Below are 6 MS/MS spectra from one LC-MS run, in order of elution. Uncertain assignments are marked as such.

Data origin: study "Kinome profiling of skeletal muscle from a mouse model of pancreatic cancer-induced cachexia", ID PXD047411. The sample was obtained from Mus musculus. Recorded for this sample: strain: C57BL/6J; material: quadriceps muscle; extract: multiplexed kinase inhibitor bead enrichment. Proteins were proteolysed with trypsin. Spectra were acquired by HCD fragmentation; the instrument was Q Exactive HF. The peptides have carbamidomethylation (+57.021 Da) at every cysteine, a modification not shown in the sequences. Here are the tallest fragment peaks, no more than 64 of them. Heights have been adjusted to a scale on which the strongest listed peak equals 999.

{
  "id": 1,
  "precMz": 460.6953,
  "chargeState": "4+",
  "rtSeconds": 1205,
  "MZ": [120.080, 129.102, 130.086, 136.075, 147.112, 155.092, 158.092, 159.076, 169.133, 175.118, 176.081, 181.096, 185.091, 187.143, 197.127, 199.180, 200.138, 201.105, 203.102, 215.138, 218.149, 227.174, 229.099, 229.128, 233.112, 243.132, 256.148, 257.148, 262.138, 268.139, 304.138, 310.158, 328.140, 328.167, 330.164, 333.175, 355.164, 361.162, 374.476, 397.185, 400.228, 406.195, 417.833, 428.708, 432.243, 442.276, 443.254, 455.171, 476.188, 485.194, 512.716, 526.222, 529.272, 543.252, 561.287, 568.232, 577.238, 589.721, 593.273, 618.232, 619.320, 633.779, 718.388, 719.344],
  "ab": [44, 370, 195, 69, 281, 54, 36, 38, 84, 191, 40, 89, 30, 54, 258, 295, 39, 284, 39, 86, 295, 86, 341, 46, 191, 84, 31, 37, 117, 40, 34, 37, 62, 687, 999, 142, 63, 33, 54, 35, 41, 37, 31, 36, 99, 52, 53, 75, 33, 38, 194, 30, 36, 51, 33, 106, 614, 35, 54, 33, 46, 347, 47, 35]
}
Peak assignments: 147.112 y1, 262.138 y2, 333.175 y3, 432.243 y4, 561.287 y5, 719.344 y7, 543.252 b4, 455.171 b7(2+), 589.721 b10(2+), 129.102 y1-H2O, 130.086 y1-NH3, 268.139 b2-NH3, 397.185 b3-NH3, 526.222 b4-NH3
Best candidate: QREEQAEPDGTEVADK and a calcium ion in place of two protons (+37.947 Da), position not fixed by the fragments (40%)

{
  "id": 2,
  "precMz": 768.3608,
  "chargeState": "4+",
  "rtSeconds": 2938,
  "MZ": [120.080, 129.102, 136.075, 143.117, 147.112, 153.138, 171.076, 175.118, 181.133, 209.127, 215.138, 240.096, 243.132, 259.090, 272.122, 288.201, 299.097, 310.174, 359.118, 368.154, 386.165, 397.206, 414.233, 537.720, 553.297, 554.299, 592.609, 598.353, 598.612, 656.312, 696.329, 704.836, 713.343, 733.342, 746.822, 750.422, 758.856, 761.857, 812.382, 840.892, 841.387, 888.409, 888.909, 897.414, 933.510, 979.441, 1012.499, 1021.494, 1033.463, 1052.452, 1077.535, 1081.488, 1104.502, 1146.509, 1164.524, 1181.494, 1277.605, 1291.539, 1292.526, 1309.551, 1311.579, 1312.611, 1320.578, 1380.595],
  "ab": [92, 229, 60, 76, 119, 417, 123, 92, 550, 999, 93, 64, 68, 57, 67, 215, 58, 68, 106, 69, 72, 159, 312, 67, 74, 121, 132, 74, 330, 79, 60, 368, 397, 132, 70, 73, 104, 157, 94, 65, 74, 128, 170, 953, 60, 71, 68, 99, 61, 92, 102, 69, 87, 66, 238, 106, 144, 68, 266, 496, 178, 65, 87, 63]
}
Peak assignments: 147.112 y1, 414.233 y4, 713.343 y7, 1012.499 y10, 656.312 y13(2+), 704.836 y14(2+), 733.342 y15(2+), 761.857 y16(2+), 812.382 y17(2+), 840.892 y18(2+), 897.414 y19(2+), 598.612 y19(3+), 979.441 b11, 1164.524 b13, 1277.605 b14, 129.102 y1-H2O, 397.206 y4-NH3, 888.409 y19-H2O(2+), 888.909 y19-NH3(2+), 299.097 b4-H2O, 1146.509 b13-H2O, 1320.578 b29-NH3(2+), 171.076 internal-P(+15.99)G, 272.122 internal-P(+15.99)GT, 386.165 internal-P(+15.99)GTGG, 841.387 y18(2+) isotope
Best candidate: GDSGPP(+15.99)GPQGLQGIP(+15.99)GTGGPP(+15.99)GENGKP(+15.99)GEP(+15.99)GPK (30%)

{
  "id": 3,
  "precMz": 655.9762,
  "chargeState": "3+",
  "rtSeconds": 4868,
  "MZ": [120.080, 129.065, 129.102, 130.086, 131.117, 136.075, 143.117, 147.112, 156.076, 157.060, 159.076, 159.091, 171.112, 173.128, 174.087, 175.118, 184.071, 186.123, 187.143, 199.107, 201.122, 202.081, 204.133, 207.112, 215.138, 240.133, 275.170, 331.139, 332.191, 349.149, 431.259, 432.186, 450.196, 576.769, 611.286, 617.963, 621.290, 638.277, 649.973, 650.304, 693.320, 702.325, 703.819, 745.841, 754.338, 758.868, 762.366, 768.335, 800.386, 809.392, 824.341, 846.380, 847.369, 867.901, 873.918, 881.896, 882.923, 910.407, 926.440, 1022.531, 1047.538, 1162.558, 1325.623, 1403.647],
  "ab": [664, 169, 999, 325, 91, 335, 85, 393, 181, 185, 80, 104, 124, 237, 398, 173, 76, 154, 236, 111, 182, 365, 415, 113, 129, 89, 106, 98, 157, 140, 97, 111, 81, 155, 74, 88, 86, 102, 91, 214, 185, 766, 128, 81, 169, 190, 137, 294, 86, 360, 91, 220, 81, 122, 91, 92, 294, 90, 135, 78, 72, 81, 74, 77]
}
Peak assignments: 147.112 y1, 204.133 y2, 275.170 y3, 332.191 y4, 431.259 y5, 824.341 y8, 1403.647 y14, 702.325 y14(2+), 758.868 y15(2+), 809.392 y16(2+), 882.923 y17(2+), 926.440 y18(2+), 617.963 y18(3+), 202.081 b2, 349.149 b3, 450.196 b4, 129.102 y1-H2O, 130.086 y1-NH3, 186.123 y2-H2O, 693.320 y14-H2O(2+), 800.386 y16-H2O(2+), 873.918 y17-H2O(2+), 184.071 b2-H2O, 331.139 b3-H2O, 432.186 b4-H2O, 174.087 a2, 649.973 p-H2O(3+), 650.304 p-NH3(3+), 129.065 internal-GA, 143.117 internal-GI-CO, 171.112 internal-GI, 187.143 internal-TI-CO, 215.138 internal-TI, 120.080 imm F
Best candidate: NSFTIPSQPGIPEEVGAGK, carrying a calcium ion in place of two protons (+37.947 Da) at an undetermined site (90%)

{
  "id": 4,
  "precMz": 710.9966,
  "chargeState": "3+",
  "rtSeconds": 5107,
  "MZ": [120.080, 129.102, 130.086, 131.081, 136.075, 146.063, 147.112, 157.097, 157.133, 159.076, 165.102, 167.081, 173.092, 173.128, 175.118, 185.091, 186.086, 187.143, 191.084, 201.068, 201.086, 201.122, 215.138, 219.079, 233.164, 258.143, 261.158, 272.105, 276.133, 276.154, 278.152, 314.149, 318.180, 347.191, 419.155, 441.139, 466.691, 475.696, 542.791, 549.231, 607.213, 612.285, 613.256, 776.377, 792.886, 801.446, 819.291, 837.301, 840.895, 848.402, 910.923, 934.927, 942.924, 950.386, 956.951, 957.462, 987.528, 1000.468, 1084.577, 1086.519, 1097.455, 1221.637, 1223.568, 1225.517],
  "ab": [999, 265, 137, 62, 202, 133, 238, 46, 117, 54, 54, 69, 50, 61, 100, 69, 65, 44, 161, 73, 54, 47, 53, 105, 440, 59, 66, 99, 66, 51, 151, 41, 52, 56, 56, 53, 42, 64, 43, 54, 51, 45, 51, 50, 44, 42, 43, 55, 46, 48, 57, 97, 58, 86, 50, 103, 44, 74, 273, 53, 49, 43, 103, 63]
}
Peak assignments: 147.112 y1, 276.154 y2, 347.191 y3, 801.446 y7, 987.528 y8, 1084.577 y9, 542.791 y9(2+), 1221.637 y10, 837.301 b7, 129.102 y1-H2O, 130.086 y1-NH3, 258.143 y2-H2O, 819.291 b7-H2O
Best candidate: M(+15.99)SAEQ(+0.98)CLAHPWLNNLAEK as its M+2 isotope (60%); or MSAEQCLAH(+15.99)PWLNNLAEK as its M+3 isotope (25%)

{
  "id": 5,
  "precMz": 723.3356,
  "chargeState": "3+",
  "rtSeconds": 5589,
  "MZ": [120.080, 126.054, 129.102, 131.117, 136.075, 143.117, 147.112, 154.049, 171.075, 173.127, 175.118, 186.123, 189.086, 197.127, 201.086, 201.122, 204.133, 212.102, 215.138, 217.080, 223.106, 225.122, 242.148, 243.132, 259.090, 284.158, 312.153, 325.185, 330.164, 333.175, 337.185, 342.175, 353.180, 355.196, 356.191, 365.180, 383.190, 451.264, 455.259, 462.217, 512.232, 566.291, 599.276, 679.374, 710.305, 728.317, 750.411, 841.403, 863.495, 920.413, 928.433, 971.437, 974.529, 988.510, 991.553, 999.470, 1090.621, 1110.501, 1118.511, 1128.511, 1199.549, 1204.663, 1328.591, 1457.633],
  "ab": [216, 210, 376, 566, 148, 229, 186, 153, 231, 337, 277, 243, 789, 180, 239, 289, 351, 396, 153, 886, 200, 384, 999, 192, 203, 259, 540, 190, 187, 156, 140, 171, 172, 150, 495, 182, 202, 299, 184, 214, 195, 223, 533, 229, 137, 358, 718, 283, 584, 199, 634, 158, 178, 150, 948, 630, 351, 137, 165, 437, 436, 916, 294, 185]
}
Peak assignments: nothing assigned
Best candidate: unknown

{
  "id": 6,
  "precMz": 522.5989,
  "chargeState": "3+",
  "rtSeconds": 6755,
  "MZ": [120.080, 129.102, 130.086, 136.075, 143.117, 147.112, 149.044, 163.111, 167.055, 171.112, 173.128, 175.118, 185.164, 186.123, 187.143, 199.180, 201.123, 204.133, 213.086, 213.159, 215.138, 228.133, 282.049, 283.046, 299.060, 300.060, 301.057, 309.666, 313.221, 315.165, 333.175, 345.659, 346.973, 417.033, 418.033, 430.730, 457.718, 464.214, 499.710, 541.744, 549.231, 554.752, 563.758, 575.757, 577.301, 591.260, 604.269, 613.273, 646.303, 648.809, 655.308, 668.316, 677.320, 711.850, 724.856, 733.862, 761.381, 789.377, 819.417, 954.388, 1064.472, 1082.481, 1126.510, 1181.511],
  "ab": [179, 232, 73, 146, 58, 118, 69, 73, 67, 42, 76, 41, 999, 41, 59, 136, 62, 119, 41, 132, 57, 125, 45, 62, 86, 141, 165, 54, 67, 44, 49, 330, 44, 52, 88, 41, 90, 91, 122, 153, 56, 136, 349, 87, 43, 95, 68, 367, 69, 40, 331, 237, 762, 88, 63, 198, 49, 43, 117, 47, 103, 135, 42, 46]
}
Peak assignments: 147.112 y1, 204.133 y2, 333.175 y3, 464.214 y4, 577.301 y5, 1126.510 y10, 563.758 y10(2+), 648.809 y12(2+), 677.320 y13(2+), 733.862 y14(2+), 213.159 b2, 789.377 b8, 129.102 y1-H2O, 130.086 y1-NH3, 186.123 y2-H2O, 315.165 y3-H2O, 554.752 y10-H2O(2+), 668.316 y13-H2O(2+), 724.856 y14-H2O(2+), 185.164 a2, 761.381 a8, 143.117 internal-IG-CO, 171.112 internal-IG, 173.128 internal-VT-CO, 187.143 internal-TI-CO, 201.123 internal-VT, 215.138 internal-TI, 228.133 internal-IGG
Best candidate: VIGGLPDVVTIMEGK with a calcium ion in place of two protons (+37.947 Da); the site is not settled (90%)